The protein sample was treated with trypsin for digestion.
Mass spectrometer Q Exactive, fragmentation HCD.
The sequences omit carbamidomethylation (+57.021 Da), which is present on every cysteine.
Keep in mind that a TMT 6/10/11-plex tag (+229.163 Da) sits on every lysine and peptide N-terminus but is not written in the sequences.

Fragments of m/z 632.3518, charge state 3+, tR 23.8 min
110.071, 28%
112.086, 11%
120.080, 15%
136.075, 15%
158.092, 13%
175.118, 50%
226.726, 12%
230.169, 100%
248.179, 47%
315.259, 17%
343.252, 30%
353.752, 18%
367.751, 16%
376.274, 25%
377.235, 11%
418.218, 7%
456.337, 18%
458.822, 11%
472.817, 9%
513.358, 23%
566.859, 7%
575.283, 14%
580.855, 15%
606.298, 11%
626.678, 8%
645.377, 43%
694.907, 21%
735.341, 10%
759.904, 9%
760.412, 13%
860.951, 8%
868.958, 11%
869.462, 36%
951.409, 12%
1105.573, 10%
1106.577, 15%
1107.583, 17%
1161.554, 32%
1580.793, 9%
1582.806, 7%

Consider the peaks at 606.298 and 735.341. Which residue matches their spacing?
Gap of 129.043 observed, consistent with residue mass 129.043 for glutamate (E).

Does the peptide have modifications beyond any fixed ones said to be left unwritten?
No reportable modification.

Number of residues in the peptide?
12 residues long.

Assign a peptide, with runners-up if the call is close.
FKPLSEEVMSNR, 0.99

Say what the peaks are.
Imm-R-17 112.086, Imm-F 120.080, y1-17 158.092, y1 175.118, cleaved tag 230.169, b2^2 367.751, b1 377.235, b4^2 472.817, b6^2 580.855, y5 606.298, precursor-17^3 626.678, b7^2 645.377, b8^2 694.907, y6 735.341, y11^2 759.904, y11^2+i 760.412, b11^2 860.951, y8 951.409, y10 1161.554

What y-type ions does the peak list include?
y1, y5, y6, y8, y10 and y11.

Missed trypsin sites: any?
None were missed.

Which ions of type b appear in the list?
b1, b2, b4, b6, b7, b8 and b11.

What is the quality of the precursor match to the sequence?
A theoretical m/z of 632.3535 puts the error at -2.8 ppm.